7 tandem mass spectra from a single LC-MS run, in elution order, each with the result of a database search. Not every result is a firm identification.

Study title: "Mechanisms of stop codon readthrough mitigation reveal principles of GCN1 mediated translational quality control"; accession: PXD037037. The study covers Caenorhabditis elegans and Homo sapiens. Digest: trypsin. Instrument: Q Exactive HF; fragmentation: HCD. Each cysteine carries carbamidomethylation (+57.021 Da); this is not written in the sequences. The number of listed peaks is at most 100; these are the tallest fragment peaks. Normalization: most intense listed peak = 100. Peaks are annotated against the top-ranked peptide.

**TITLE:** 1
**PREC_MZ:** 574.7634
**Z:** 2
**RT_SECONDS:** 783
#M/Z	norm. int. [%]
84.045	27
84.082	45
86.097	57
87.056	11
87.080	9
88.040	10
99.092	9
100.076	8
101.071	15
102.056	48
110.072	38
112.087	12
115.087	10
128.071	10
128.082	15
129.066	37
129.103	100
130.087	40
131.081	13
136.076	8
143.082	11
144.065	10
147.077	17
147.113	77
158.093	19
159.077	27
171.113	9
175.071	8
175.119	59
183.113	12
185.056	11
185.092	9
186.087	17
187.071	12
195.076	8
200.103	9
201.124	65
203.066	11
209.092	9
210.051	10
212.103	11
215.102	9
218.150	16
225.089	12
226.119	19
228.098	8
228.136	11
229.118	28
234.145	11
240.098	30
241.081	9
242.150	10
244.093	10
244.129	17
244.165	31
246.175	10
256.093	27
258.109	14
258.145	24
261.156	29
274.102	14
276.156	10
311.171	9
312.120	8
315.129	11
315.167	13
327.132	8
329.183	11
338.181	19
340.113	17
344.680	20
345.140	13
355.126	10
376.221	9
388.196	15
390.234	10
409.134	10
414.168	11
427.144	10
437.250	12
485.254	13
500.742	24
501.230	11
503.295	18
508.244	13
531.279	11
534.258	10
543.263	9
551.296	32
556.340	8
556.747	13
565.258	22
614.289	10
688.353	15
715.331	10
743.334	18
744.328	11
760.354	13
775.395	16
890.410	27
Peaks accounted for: 175.119 (y1 +R) | 338.181 (y2 +Y) | 437.250 (y3 +V) | 551.296 (y4 +N) | 688.353 (y5 +H) | 344.680 (y5^2+) | 388.196 (y6^2+ +S) | 890.410 (y7 +D) | 258.109 (b2 +EQ) | 158.093 (y1-17) | 501.230 (y8-17^2+) | 240.098 (b2-18) | 241.081 (b2-17) | 355.126 (b3-18) | 102.056 (a1) | 345.140 (a3) | 565.258 (precursor-18^2+) | 84.045 (immonium E-18) | 87.056 (immonium N) | 88.040 (immonium D) | 101.071 (immonium Q) | 110.072 (immonium H) | 112.087 (immonium R-17) | 136.076 (immonium Y)
First choice: EQDSHNVYR as its M+1 isotope (0.99)
Elemental formula: C47H70N16O18
Backbone bonds with an ion: 7 of 8
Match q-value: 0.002
Protein match: Ribosome biogenesis protein NOP53 (Y39B6A.33, Q9NEU5)

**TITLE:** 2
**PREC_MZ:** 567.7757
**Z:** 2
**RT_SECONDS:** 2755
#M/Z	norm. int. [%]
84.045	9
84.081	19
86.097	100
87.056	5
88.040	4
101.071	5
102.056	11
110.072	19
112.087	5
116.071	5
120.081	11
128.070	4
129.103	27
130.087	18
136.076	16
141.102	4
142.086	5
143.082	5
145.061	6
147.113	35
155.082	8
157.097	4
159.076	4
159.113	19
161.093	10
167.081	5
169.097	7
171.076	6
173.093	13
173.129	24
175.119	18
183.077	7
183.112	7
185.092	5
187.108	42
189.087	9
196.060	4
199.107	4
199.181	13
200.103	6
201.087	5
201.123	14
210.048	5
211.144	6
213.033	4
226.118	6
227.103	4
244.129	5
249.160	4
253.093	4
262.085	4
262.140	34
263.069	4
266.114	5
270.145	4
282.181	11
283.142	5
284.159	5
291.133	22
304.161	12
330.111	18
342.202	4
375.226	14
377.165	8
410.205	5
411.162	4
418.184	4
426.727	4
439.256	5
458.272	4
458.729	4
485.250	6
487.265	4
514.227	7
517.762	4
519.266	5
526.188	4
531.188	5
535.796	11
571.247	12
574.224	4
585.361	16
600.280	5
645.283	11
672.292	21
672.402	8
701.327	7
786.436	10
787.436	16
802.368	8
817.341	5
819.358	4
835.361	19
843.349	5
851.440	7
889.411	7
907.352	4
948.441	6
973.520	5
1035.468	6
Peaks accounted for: nothing assigned
First choice: none found

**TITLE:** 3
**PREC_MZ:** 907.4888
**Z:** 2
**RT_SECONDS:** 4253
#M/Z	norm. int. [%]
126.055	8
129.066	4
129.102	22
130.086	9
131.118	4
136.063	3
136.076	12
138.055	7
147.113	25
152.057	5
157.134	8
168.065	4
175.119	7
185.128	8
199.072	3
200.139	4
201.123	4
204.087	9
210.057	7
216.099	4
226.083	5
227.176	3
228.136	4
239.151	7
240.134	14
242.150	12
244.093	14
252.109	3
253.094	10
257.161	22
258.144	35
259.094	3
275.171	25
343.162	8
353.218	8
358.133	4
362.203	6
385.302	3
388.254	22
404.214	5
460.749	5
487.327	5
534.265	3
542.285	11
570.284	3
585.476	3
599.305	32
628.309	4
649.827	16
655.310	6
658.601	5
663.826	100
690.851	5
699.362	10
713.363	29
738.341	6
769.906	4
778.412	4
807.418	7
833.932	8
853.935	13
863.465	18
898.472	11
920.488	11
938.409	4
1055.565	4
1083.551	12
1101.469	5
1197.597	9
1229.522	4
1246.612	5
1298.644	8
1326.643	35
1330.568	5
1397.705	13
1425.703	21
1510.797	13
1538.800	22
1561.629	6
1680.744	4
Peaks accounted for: 147.113 (y1 +K) | 275.171 (y2 +Q) | 388.254 (y3 +L) | 487.327 (y4 +V) | 185.128 (b2 +AL) | 807.418 (b7) | 404.214 (b7^2+) | 920.488 (b8 +L) | 460.749 (b8^2+) | 1083.551 (b9 +Y) | 542.285 (b9^2+) | 1197.597 (b10 +N) | 599.305 (b10^2+) | 1326.643 (b11 +E) | 663.826 (b11^2+) | 1425.703 (b12 +V) | 713.363 (b12^2+) | 1538.800 (b13 +L) | 769.906 (b13^2+) | 833.932 (b14^2+ +Q) | 129.102 (y1-18) | 130.086 (y1-17) | 257.161 (y2-18) | 258.144 (y2-17) | 1246.612 (y10-18) | 655.310 (b11-17^2+) | 157.134 (a2) | 1055.565 (a9) | 1298.644 (a11) | 1510.797 (a13) | 898.472 (precursor-17^2+) | 216.099 (int NE-28) | 226.083 (int NE-18) | 242.150 (int LQ) | 244.093 (int NE) | 259.094 (int EE) | 343.162 (int NEV) | 136.076 (immonium Y)
First choice: ALAHREELYNEVLQK as its M+1 isotope (0.99)
Elemental formula: C80H129N23O25
Backbone bonds with an ion: 9 of 14
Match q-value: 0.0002
Protein match: J domain-containing protein (dnj-16, C1P627)

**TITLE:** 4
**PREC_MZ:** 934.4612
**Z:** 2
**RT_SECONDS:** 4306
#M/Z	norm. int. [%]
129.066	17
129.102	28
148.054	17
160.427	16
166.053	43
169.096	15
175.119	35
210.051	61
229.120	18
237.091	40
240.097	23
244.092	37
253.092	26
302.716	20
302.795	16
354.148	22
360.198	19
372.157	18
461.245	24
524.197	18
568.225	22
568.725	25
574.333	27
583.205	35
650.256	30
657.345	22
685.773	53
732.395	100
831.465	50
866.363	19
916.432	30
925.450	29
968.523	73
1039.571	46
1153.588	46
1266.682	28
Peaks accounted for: 175.119 (y1 +R) | 360.198 (y3 +GQ) | 461.245 (y4 +T) | 574.333 (y5 +L) | 732.395 (y7 +SA) | 831.465 (y8 +V) | 968.523 (y9 +H) | 1039.571 (y10 +A) | 1153.588 (y11 +N) | 1266.682 (y12 +L) | 372.157 (b3 +EQN) | 240.097 (b2-18) | 583.205 (b5-18) | 925.450 (precursor-17^2+)
First choice: EQNNDLNAHVSALTGQR as its M+1 isotope (0.99)
Elemental formula: C75H123N27O29
Backbone bonds with an ion: 11 of 16
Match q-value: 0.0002
Protein match: Myosin-3 (myo-3, P12844)

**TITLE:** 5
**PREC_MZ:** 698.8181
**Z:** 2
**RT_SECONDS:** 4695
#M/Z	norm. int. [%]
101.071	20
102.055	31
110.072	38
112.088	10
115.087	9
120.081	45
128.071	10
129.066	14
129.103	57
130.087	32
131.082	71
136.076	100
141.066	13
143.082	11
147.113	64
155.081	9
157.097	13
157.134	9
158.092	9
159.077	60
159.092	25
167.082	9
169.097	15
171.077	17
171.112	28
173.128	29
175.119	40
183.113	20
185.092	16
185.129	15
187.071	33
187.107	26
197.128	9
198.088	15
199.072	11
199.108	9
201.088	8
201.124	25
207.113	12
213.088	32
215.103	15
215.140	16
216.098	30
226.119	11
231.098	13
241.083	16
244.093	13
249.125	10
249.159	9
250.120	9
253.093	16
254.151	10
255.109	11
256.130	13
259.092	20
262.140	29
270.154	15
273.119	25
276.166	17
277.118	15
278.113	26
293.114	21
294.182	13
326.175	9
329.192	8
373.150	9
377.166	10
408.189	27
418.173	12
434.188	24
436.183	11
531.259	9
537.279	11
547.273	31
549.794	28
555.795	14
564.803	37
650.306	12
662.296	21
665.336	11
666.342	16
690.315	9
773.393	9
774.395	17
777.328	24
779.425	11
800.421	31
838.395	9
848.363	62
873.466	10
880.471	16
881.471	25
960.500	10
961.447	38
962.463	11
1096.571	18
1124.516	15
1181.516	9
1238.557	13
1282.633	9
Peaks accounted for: 147.113 (y1 +K) | 262.140 (y2 +D) | 377.166 (y3 +D) | 434.188 (y4 +G) | 547.273 (y5 +L) | 662.296 (y6 +D) | 777.328 (y7 +D) | 848.363 (y8 +A) | 961.447 (y9 +L) | 1124.516 (y10 +Y) | 1238.557 (y12 +GG) | 159.077 (b2 +SA) | 216.098 (b3 +G) | 273.119 (b4 +G) | 436.183 (b5 +Y) | 129.103 (y1-18) | 130.087 (y1-17) | 141.066 (b2-18) | 198.088 (b3-18) | 255.109 (b4-18) | 418.173 (b5-18) | 531.259 (b6-18) | 131.082 (a2) | 408.189 (a5) | 278.113 (int GGY) | 136.076 (immonium Y)
First choice: SAGGYLADDLGDDK (0.99)
Elemental formula: C58H89N15O25
Backbone bonds with an ion: 12 of 13
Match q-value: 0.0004
Protein match: C-type LECtin (hrg-11.2, Q19853)
Termini: one end was not made by the enzyme

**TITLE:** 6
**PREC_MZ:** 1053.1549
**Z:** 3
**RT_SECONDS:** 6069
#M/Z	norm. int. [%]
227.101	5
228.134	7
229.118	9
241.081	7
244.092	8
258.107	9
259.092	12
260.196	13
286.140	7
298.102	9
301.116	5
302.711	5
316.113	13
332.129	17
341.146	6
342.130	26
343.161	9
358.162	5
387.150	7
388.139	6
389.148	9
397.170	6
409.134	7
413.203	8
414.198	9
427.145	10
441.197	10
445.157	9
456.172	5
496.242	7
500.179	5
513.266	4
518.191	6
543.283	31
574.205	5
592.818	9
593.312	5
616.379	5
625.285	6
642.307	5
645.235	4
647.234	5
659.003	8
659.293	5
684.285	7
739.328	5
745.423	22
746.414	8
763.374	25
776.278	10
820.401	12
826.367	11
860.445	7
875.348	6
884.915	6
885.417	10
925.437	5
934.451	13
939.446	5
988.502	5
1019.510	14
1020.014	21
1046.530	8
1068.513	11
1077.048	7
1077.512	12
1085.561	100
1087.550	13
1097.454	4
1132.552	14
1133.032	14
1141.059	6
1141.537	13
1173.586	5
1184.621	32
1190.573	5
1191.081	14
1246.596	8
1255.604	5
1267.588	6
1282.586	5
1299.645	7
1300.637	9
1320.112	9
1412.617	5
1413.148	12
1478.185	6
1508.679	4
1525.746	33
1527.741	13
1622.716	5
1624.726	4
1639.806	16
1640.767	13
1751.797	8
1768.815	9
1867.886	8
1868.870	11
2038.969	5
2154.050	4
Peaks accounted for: 260.196 (y2 +IK) | 616.379 (y5 +RAE) | 745.423 (y6 +E) | 860.445 (y7 +D) | 988.502 (y8 +Q) | 1085.561 (y9 +P) | 543.283 (y9^2+) | 1184.621 (y10 +V) | 592.818 (y10^2+) | 1299.645 (y11 +D) | 1525.746 (y13 +PE) | 763.374 (y13^2+) | 1639.806 (y14 +N) | 820.401 (y14^2+) | 1768.815 (y15 +E) | 884.915 (y15^2+) | 1867.886 (y16 +V) | 934.451 (y16^2+) | 1019.510 (y18^2+ +GI) | 1141.537 (y20^2+ +Q(deam)D) | 1191.081 (y21^2+ +V) | 1255.604 (y22^2+ +E) | 1320.112 (y23^2+ +E) | 1413.148 (y25^2+ +GE) | 332.129 (b3 +MAE) | 389.148 (b4 +G) | 518.191 (b5 +E) | 647.234 (b6 +E) | 776.278 (b7 +E) | 875.348 (b8 +V) | 1068.513 (y9-17) | 1751.797 (y15-17) | 925.437 (y16-18^2+) | 1132.552 (y20-18^2+) | 1133.032 (y20-17^2+) | 1246.596 (y22-18^2+) | 500.179 (b5-18) | 227.101 (int PE) | 229.118 (int EV) | 241.081 (int EE-18) | 244.092 (int EN) | 258.107 (int AEG) | 259.092 (int EE) | 286.140 (int DGI) | 298.102 (int EGE-18) | 316.113 (int EGE) | 341.146 (int ENP) | 342.130 (int PED) | 343.161 (int VEN) | 358.162 (int EEV) | 387.150 (int AEGE) | 441.197 (int PEDV) | 445.157 (int EGEE) | 456.172 (int NPED) | 885.417 (y15^2+ isotope) | 1020.014 (y18^2+ isotope) | 1300.637 (y11 isotope)
First choice: MAEGEEEVQ(deam)DGIVENPEDVPQDERAEIK as its M+1 isotope (0.60); MAEGEEEVQDGIVENPEDVPQDERAEIK as its M+2 isotope (0.20); MAEGEEEVQDGIVEN(deam)PEDVPQDERAEIK as its M+1 isotope (0.10)
Protein match: Tetratricopeptide SHNi-TPR domain-containing protein (nasp-2, O17687)

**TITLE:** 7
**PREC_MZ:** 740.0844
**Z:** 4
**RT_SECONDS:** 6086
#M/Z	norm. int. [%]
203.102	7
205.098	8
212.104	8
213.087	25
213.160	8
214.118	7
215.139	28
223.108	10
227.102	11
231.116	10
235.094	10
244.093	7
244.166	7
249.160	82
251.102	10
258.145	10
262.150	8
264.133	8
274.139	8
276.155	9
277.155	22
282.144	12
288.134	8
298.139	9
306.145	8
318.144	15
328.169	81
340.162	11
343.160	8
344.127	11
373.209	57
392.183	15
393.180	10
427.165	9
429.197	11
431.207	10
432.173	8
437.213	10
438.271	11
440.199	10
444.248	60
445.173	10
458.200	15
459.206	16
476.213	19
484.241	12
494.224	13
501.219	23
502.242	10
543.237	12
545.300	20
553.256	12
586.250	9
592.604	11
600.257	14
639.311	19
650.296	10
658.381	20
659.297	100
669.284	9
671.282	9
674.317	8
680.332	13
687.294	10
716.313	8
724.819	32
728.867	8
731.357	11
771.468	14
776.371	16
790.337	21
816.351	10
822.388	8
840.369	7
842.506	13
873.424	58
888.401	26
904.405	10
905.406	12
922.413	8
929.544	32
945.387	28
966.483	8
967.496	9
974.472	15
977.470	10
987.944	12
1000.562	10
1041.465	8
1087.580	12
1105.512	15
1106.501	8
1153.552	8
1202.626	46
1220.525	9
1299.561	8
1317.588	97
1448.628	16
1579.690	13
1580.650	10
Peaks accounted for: 276.155 (y2 +EK) | 373.209 (y3 +P) | 502.242 (y4 +E) | 639.311 (y5 +H) | 776.371 (y6 +H) | 873.424 (y7 +P) | 437.213 (y7^2+) | 974.472 (y8 +T) | 1105.512 (y9 +M) | 553.256 (y9^2+) | 1220.525 (y10 +D) | 1317.588 (y11 +P) | 659.297 (y11^2+) | 1448.628 (y12 +M) | 724.819 (y12^2+) | 1579.690 (y13 +M) | 790.337 (y13^2+) | 888.401 (y15^2+ +PV) | 592.604 (y15^3+) | 393.180 (b4) | 494.224 (b5 +T) | 922.413 (b9) | 258.145 (y2-18) | 484.241 (y4-18) | 1299.561 (y11-18) | 650.296 (y11-18^2+) | 716.313 (y12-17^2+) | 318.144 (b3-18) | 476.213 (b5-18) | 674.317 (b7-18) | 904.405 (b9-18) | 288.134 (int FGT-18) | 306.145 (int FGT) | 328.169 (int PVM) | 344.127 (int MPD) | 429.197 (int PTTE) | 445.173 (int PDMT) | 459.206 (int PVMM) | 501.219 (int PHHE) | 543.237 (int PTTEN) | 905.406 (b9-18 isotope)
First choice: TSFGTPTTENGSPVMMPDMTPHHEPEK as its M+2 isotope (0.95)
Elemental formula: C125H191N33O44S3
Backbone bonds with an ion: 16 of 26
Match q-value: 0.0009
Protein match: Lipoprotein (C01G6.3, Q17572)